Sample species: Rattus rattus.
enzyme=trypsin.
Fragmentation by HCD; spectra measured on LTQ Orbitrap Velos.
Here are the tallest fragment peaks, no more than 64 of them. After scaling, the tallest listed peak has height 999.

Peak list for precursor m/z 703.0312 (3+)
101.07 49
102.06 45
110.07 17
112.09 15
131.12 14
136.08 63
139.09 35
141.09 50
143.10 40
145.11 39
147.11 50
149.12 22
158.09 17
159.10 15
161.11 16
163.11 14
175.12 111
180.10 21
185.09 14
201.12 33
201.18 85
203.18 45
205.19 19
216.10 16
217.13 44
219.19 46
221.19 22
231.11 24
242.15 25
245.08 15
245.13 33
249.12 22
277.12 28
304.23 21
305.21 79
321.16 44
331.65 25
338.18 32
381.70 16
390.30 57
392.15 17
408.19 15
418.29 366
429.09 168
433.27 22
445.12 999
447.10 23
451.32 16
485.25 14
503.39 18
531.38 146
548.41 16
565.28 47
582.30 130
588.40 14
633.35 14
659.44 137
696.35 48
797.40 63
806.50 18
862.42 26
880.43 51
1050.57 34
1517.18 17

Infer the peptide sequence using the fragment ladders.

At charge 3+, a precursor m/z of 703.0312 gives a neutral mass of 2106.072 Da.

y-ion ladder, read starting at the C-terminus, from H2O plus a proton (19.018):
y1 175.12: +156.10 = R
y2 338.18: +163.06 = Y
y3 485.25: +147.07 = F
y4 582.30: +97.05 = P
y5 696.35: +114.05 = N
y6 797.40: +101.05 = T
Difference between MH+ and the last y ion: 1309.68 = a gap, left open

b series, N-terminal residue first, counted from a proton (1.007):
b1 418.29: +417.28 = L/I with the terminal +304.21
b2 531.38: +113.09 = L/I
b3 659.44: +128.06 = Q
b4 806.50: +147.06 = F
b6 1050.57: +244.07 = a mass that would fit D + E, or M(+15.99) + P

Joining the ladders at b 1050.57 and y 797.40: 260.12 = a mass that would fit L/I + M(+15.99), or P + Y

From these steps alone: [+304.2054]-LLQF(244.07 Da)(260.12 Da)TNPFYR. L stands for leucine or isoleucine, which have the same mass.

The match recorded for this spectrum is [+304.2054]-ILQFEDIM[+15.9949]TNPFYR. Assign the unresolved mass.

244.07 = ED (calculated 244.070)
260.12 = IM[+15.9949] (calculated 260.119)
Calculated mass 2106.076 Da; observed 2106.072 Da.

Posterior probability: 99%
Annotation: 101.07: immonium Q, 102.06: immonium E, 112.09: immonium R-17, 136.08: immonium Y, 158.09: y(1)-17, 175.12: y(1), 305.21: cleaved tag, 321.16: y(2)-17, 338.18: y(2), 390.30: a(1), 392.15: internal FED, 408.19: internal PFY, 418.29: b(1), 485.25: y(3), 503.39: a(2), 531.38: b(2), 565.28: y(4)-17, 582.30: y(4), 659.44: b(3), 696.35: y(5), 797.40: y(6), 806.50: b(4), 880.43: y(7)-64, 1050.57: b(6)